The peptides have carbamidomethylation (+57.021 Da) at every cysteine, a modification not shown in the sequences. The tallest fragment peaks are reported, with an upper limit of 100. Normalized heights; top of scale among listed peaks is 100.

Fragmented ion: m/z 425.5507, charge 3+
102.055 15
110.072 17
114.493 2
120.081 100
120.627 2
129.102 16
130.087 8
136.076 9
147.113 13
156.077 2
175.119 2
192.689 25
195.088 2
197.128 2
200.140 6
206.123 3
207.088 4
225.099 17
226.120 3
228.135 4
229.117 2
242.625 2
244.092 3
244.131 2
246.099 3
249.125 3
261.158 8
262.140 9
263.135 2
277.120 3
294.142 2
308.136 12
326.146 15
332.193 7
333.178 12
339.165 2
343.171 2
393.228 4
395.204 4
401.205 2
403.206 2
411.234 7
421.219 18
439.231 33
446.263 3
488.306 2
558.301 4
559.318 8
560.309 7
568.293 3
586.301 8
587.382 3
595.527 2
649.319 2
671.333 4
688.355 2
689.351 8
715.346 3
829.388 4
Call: HSTIFENLAN[Deamidated]K
Confidence in the match: 0.99
Modifications: deamidation on N10
Calculated mass: 1273.6303 Da
Intensity explained: 76%
Bond coverage: 9 of 10
Species: Homo sapiens
Residues the ladder does not order: H1-S2
Identified fragments: 102.055 -> immonium E; 110.072 -> immonium H; 120.081 -> immonium F; 129.102 -> y1-H2O; 130.087 -> y1-NH3; 147.113 -> y1; 200.140 -> int(NL-CO); 207.088 -> b2-H2O; 225.099 -> b2; 228.135 -> int(NL); 244.092 -> int(EN); 244.131 -> y2-H2O; 249.125 -> int(FE-CO); 262.140 -> y2; 277.120 -> int(FE); 308.136 -> b3-H2O; 326.146 -> b3; 333.178 -> y3; 411.234 -> a4; 421.219 -> b4-H2O; 439.231 -> b4; 446.263 -> y4; 558.301 -> a5; 560.309 -> y5; 568.293 -> b5-H2O; 586.301 -> b5; 671.333 -> y6-H2O; 689.351 -> y6; 715.346 -> b6; 829.388 -> b7

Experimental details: Sample origin: Homo sapiens. Recorded for this sample: material: serum. The enzyme used for digestion was trypsin. The peptide ions were fragmented by HCD.